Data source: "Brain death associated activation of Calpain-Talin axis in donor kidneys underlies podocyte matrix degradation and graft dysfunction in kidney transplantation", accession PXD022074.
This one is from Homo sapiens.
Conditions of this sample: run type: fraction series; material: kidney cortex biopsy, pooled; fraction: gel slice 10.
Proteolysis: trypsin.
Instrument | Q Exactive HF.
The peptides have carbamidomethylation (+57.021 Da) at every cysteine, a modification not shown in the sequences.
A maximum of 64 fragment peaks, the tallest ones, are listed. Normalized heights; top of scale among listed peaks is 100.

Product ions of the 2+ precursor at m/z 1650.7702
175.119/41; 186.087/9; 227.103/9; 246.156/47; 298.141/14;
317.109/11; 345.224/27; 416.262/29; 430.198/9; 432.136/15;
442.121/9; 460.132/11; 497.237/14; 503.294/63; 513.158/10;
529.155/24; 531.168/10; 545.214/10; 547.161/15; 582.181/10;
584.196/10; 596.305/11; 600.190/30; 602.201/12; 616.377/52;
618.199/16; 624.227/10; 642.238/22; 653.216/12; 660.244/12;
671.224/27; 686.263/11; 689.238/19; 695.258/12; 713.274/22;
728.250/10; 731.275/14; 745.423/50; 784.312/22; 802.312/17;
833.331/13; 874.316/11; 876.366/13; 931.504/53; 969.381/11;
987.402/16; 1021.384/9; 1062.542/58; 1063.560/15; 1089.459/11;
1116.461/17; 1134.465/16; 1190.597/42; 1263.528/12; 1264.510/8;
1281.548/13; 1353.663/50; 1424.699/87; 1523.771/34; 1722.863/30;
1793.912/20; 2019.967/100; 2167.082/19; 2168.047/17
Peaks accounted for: y1 +R 175.119, y2 +A 246.156, y3 +V 345.224, y4 +A 416.262, y5 +S 503.294, y6 +L 616.377, y7 +E 745.423, y8 +W 931.504, y9 +M 1062.542, y10 +Q 1190.597, y11 +Y 1353.663, y12 +A 1424.699, y13 +V 1523.771, y15 +AQ 1722.863, y16 +A 1793.912, y19 +FPE 2167.082, b5 430.198, b6 +D 545.214, b7 +D 660.244, b8 +A 731.275, b9 +A 802.312, b11 +GQ 987.402, b12 +F 1134.465, b13 +F 1281.548, b7-H2O 642.238, b8-H2O 713.274, b9-H2O 784.312, b11-H2O 969.381, b12-H2O 1116.461, b13-H2O 1263.528, b13-NH3 1264.510, GQ internal 186.087, PE internal 227.103, PEA internal 298.141, SGGD internal 317.109, PEAAQ internal 497.237, PEAAQV internal 596.305
Putative peptide: LSGGDDDAAGQFFPEAAQVAYQMWELSAVAR
Probability correct: 99%
Monoisotopic mass: 3299.5193 Da | Bond coverage: 23 of 30 | Measured neutral mass: 3299.526 Da | Residues the ladder does not order: L1-D5, G10-Q11, P14-E15, A17-Q18